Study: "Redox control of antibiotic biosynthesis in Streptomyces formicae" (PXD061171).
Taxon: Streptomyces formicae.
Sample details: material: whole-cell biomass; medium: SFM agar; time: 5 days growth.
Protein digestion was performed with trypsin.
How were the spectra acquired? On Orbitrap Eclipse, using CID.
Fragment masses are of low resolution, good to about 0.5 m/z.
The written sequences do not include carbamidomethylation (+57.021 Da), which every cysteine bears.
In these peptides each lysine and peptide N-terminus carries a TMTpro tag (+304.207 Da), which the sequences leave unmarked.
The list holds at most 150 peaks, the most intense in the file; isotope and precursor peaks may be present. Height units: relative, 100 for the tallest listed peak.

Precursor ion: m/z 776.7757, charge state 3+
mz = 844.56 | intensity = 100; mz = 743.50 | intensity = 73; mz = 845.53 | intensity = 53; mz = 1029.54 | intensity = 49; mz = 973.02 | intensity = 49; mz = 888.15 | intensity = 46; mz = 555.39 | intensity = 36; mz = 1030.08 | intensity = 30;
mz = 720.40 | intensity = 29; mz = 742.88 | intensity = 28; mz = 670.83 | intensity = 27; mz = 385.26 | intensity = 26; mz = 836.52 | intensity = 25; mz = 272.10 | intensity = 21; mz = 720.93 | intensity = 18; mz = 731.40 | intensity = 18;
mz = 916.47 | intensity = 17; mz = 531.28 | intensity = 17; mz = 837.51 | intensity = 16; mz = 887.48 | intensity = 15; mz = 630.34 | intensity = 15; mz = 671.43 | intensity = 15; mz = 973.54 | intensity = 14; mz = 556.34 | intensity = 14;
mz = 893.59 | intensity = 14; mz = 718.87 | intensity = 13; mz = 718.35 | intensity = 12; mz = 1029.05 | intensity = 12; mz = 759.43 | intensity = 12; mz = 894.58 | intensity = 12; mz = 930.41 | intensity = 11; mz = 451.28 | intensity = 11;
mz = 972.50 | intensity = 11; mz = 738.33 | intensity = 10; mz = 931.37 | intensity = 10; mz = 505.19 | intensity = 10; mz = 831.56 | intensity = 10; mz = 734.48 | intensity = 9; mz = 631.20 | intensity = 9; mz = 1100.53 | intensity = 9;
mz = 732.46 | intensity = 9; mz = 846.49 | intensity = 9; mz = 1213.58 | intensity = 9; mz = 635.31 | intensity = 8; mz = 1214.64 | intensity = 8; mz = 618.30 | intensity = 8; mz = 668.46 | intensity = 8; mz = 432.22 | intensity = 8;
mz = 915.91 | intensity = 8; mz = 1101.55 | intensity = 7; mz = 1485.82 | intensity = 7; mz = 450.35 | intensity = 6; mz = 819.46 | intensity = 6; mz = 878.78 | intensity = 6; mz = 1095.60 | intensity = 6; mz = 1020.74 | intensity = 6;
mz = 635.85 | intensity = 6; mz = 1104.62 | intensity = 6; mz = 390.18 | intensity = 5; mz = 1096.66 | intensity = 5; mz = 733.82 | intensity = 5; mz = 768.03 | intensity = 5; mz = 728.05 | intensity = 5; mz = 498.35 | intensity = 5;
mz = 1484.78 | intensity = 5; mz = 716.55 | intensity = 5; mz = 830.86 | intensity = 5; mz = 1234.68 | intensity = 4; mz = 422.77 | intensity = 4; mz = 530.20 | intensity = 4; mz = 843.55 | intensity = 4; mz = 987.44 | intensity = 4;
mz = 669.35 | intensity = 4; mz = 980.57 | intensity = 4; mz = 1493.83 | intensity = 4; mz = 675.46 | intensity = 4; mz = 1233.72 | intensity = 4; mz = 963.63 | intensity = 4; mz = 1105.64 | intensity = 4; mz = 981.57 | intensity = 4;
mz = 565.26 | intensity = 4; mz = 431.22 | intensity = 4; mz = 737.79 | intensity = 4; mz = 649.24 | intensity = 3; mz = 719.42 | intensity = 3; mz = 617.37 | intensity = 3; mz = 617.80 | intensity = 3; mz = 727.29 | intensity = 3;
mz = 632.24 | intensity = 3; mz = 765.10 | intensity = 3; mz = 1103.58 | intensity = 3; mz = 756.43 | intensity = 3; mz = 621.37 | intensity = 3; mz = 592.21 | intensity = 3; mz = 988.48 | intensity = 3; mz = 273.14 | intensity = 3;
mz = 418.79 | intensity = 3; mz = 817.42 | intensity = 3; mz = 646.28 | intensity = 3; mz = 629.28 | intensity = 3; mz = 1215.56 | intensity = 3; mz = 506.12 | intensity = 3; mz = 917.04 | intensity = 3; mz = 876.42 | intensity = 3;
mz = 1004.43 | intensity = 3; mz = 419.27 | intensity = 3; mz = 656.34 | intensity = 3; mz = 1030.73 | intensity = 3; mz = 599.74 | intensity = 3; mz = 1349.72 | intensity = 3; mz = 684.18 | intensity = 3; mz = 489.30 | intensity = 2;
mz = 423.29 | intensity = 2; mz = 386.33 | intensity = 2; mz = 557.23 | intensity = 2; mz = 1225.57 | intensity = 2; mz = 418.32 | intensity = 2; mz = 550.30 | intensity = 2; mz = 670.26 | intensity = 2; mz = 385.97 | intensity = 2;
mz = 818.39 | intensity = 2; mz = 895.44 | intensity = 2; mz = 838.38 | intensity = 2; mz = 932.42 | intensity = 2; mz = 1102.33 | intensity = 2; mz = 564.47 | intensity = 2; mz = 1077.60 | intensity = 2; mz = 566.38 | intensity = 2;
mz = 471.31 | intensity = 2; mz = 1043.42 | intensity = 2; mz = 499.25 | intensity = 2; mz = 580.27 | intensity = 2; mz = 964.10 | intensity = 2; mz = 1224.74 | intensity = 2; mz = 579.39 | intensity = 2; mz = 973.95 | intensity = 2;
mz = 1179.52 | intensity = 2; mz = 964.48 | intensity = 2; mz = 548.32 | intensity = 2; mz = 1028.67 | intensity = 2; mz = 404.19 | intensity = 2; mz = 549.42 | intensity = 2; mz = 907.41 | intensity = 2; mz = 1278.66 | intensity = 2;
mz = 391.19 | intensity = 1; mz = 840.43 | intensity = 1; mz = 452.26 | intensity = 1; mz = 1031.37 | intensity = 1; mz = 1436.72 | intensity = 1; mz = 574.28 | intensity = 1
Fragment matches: 272.10 -> y2+ +PR; 385.26 -> y3+ +L; 498.35 -> y4+ +L; 555.39 -> y5+ +G; 668.46 -> y6+ +L; 836.52 -> y8+ +PA; 893.59 -> y9+ +G; 980.57 -> y10+ +S; 1095.60 -> y11+ +D; 1484.78 -> y14+ +PYE; 742.88 -> y14++; 418.32 -> b1+ +L; 489.30 -> b2+ +A; 618.30 -> b3+ +E; 731.40 -> b4+ +L; 844.56 -> b5+ +L; 1104.62 -> b7+ +PY; 1233.72 -> b8+ +E; 718.87 -> b10++ +DS; 887.48 -> b14++; 916.47 -> b15++ +G; 973.02 -> b16++ +L; 1029.54 -> b17++ +L; 819.46 -> y8-NH3+; 499.25 -> y4+ M+1; 556.34 -> y5+ M+1; 669.35 -> y6+ M+1; 732.46 -> b4+ M+1; 837.51 -> y8+ M+1; 845.53 -> b5+ M+1; 1105.64 -> b7+ M+1
ID: LAELLPYEDSGPALGLLPR
Confidence in the match: 99%
Close rivals: none
Modifications: only the fixed ones
Monoisotopic mass: 2327.3061 Da
Mass error: -0.4 ppm
Matched intensity: 43%
Bonds covered: 15 of 18
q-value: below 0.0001
Protein: Response regulatory domain-containing protein (KY5_3752, A0A291QAE5)
Precursor neutral mass: 2327.305 Da